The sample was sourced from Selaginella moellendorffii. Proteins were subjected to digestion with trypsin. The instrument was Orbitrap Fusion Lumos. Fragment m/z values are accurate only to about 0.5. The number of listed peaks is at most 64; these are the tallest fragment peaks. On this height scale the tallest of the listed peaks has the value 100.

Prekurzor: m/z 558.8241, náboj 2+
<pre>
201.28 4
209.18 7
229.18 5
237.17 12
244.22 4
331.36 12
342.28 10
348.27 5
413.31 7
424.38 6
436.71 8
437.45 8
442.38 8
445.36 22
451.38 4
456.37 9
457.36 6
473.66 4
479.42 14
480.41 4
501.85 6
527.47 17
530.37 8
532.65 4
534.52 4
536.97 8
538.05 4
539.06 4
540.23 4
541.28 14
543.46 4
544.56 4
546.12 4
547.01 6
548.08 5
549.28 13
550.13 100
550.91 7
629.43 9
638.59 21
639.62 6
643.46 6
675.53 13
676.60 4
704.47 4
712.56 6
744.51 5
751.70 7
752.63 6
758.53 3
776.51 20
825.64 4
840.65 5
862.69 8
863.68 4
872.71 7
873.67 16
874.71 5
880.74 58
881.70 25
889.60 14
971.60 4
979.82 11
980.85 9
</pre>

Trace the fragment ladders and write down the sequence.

The neutral mass calculated from the precursor m/z 558.8241 and charge 2+ is 1115.634 Da.

From the C-terminus, the y series, with water plus one proton (19.018) as its origin:
y2 244.22: +225.20 = possibly K/Q + P
y4 442.38: +198.16 = possibly P + T, or V + V
y5 541.28: +98.90 = V
y6 638.59: +97.31 = P
y7 751.70: +113.11 = L/I
y8 880.74: +129.04 = E
y9 979.82: +99.08 = V
From the final y ion to the whole peptide (MH+): 136.82 = H

Start at 1.007 (a proton) and follow the b series from the N-terminus:
b2 237.17: +236.16 = possibly H + V
b4 479.42: +242.25 = possibly E + L/I, or K/Q + N
b6 675.53: +196.11 = possibly P + V
b8 873.67: +198.14 = possibly P + T, or V + V
Beyond the last b ion, up to the whole peptide (MH+, less water): 224.96 = possibly K/Q + P

Combined: HVELPV<198.14><225.20>. These steps give only the mass of each gap. Mass does not tell L from I, so L stands for either.

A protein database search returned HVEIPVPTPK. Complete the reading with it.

- PT: calculated 198.100, observed 198.14
- PK: calculated 225.148, observed 225.20
The peptide's calculated mass is 1115.634 Da.

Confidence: near certain, 99%
Identified fragments: 209.18 a2; 237.17 b2; 244.22 y2; 348.27 b3-18; 424.38 y4-18; 442.38 y4; 451.38 a4; 479.42 b4; 480.41 b4 isotope; 541.28 y5; 550.13 prec-18(2+); 638.59 y6; 639.62 y6 isotope; 675.53 b6; 676.60 b6 isotope; 751.70 y7; 862.69 y8-18; 873.67 b8; 874.71 b8 isotope; 880.74 y8; 881.70 y8 isotope; 979.82 y9; 980.85 y9 isotope